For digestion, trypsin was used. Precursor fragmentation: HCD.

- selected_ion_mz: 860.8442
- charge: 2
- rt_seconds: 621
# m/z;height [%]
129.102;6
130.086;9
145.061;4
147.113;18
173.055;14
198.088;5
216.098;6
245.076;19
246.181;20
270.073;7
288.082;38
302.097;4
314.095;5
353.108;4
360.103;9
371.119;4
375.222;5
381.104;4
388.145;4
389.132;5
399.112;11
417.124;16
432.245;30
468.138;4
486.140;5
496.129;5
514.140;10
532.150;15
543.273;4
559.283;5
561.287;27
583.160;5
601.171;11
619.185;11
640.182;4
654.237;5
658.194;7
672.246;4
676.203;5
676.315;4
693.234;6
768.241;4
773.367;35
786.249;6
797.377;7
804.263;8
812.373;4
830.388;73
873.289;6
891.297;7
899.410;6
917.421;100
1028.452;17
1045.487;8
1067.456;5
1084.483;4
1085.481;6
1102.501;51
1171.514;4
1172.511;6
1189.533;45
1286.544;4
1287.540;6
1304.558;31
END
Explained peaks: 147.11 [y1 +K], 246.18 [y2 +V], 375.22 [y3 +E], 432.25 [y4 +G], 561.29 [y5 +E], 676.32 [y6 +D], 773.37 [y7 +P], 830.39 [y8 +G], 917.42 [y9 +S], 1045.49 [y10 +Q], 1102.50 [y11 +G], 1189.53 [y12 +S], 1304.56 [y13 +D], 173.06 [b2 +DG], 288.08 [b3 +D], 417.12 [b4 +E], 532.15 [b5 +D], 619.19 [b6 +S], 676.20 [b7 +G], 804.26 [b8 +Q], 891.30 [b9 +S], 129.10 [y1-H2O], 130.09 [y1-NH3], 543.27 [y5-H2O], 812.37 [y8-H2O], 899.41 [y9-H2O], 1028.45 [y10-NH3], 1084.48 [y11-H2O], 1085.48 [y11-NH3], 1171.51 [y12-H2O], 1172.51 [y12-NH3], 1286.54 [y13-H2O], 1287.54 [y13-NH3], 270.07 [b3-H2O], 399.11 [b4-H2O], 514.14 [b5-H2O], 601.17 [b6-H2O], 658.19 [b7-H2O], 786.25 [b8-H2O], 873.29 [b9-H2O], 145.06 [a2], 389.13 [a4], 198.09 [QS-H2O internal], 216.10 [QS internal], 245.08 [DE internal], 302.10 [GDE internal], 360.10 [DED internal], 388.15 [DSGQ internal]
Proposed peptide: DGDEDSGQSGPDEGEVK - 99%
Modified residues: none
Elemental formula: C66H101N19O35
Calculated mass: 1719.6707 Da
Backbone bonds with an ion: 15 of 16
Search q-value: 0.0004
Neutral mass: 1719.674 Da
Residues the ladder does not order: D1-G2